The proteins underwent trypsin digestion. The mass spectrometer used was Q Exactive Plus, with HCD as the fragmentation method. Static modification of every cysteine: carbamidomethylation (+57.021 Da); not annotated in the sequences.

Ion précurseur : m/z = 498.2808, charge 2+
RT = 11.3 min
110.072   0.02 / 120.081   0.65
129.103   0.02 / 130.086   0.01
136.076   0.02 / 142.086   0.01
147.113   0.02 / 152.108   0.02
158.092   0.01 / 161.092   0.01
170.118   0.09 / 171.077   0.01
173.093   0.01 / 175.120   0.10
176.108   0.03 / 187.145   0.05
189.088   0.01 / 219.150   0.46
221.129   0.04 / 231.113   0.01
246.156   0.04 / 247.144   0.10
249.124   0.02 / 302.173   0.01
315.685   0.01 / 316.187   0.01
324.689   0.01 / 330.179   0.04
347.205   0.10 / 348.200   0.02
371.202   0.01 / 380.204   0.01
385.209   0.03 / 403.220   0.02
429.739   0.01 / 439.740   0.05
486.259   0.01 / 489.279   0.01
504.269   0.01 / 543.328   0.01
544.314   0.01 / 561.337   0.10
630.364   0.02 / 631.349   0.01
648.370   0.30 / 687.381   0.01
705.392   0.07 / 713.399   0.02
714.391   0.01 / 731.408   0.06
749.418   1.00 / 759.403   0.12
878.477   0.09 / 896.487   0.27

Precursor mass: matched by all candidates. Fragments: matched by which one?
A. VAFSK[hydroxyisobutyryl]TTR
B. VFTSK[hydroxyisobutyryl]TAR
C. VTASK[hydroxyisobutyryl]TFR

The answer is B. The b and y ion matches total 2 for A, 9 for B and 2 for C.

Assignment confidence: fairly high
What each peak is: y1 175.120 | y2 246.156 | y3 347.205 | y4 561.337 | y5 648.370 | y5^2 324.689 | y6 749.418 | y7 896.487 | b2 247.144 | y1-NH3 158.092 | y4-H2O 543.328 | y4-NH3 544.314 | y5-H2O 630.364 | y5-H2O^2 315.685 | y6-H2O 731.408 | y7-H2O 878.477 | y7-H2O^2 439.740 | b3-H2O 330.179 | b5-H2O 631.349 | a2 219.150 | p-H2O^2 489.279 | internal-TS-CO 161.092 | internal-TS-H2O 171.077 | internal-TA 173.093 | internal-TS 189.088 | internal-FT-CO 221.129 | internal-FT-H2O 231.113 | internal-FT 249.124 | internal-SK[hydroxyisobutyryl] 302.173 | internal-K[hydroxyisobutyryl]T 316.187 | internal-TSK[hydroxyisobutyryl]-H2O 385.209 | internal-TSK[hydroxyisobutyryl] 403.220 | internal-TSK[hydroxyisobutyryl]T 504.269 | immonium F 120.081